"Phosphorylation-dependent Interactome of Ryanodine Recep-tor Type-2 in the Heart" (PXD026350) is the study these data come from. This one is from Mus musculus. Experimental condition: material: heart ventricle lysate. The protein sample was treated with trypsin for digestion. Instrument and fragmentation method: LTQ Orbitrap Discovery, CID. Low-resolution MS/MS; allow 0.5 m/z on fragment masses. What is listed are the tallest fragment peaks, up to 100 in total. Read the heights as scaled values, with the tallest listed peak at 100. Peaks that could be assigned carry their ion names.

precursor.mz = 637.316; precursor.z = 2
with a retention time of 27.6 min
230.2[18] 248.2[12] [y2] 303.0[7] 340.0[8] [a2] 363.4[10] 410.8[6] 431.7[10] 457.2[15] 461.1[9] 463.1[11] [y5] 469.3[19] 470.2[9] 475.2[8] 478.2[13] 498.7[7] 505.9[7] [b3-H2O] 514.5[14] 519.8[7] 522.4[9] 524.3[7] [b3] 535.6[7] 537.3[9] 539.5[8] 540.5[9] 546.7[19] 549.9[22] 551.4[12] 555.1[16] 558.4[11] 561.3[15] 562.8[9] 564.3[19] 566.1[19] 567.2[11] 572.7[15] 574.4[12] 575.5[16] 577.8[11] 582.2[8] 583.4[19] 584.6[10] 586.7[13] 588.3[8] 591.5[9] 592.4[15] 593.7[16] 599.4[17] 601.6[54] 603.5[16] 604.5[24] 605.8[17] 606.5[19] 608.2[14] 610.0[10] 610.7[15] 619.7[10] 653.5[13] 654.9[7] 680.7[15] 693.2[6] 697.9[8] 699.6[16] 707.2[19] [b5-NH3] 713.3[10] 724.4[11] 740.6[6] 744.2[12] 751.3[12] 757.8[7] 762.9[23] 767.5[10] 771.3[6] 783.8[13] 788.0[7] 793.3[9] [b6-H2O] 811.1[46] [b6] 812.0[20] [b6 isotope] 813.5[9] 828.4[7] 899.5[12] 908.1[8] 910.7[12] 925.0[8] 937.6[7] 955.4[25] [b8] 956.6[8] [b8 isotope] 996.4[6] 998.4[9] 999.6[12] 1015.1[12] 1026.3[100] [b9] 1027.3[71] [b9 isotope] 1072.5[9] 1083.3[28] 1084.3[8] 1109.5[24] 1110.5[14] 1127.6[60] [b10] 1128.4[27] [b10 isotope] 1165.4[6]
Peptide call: [+57.0215]-FYREASSGATK (prob. 0.85); else another sequence or form (prob. 0.15)
Molecular formula: C55H84N16O19
Calculated mass: 1272.6099 Da
Intensity explained: 29%
Bond coverage: 5 of 10
Protein match: Collagen alpha-1(VI) chain (Col6a1, Q04857)
Taxon: Mus musculus
Observed mass: 1272.617 Da
Residues the ladder does not order: F1-R3, E4-S6, S7-G8